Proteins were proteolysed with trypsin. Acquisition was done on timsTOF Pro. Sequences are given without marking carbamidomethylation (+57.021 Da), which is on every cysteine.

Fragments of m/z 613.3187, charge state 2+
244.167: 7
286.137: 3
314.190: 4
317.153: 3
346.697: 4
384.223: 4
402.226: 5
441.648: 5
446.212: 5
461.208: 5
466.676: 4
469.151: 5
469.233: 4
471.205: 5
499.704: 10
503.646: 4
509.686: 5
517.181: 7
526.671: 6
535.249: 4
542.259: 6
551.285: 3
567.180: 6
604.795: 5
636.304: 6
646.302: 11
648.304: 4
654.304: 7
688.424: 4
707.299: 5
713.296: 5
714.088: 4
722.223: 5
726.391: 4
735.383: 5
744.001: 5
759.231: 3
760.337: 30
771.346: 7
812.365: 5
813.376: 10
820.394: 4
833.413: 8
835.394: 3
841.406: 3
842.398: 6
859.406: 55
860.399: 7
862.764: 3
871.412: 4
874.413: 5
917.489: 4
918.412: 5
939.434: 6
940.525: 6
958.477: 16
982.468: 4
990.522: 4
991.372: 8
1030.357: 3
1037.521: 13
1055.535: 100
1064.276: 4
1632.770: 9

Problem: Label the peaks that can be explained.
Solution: y2 (244.17) | y4 (402.23) | y6 (646.30) | y7 (760.34) | y8 (859.41) | y9 (958.48) | y10 (1055.54) | b10 (982.47) | y4-H2O (384.22) | y8-H2O (841.41) | y8-NH3 (842.40) | y10-H2O (1037.52) | internal PVVNED (654.30)

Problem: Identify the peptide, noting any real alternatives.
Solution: GLPVVNEDGTPK
Confidence: almost certain
Other candidates: none found

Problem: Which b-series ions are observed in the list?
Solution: b10.

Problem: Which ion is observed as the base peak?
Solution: The ion at m/z 1055.535 is y10, corresponding to the last 10 residues (PVVNEDGTPK), charge 1+.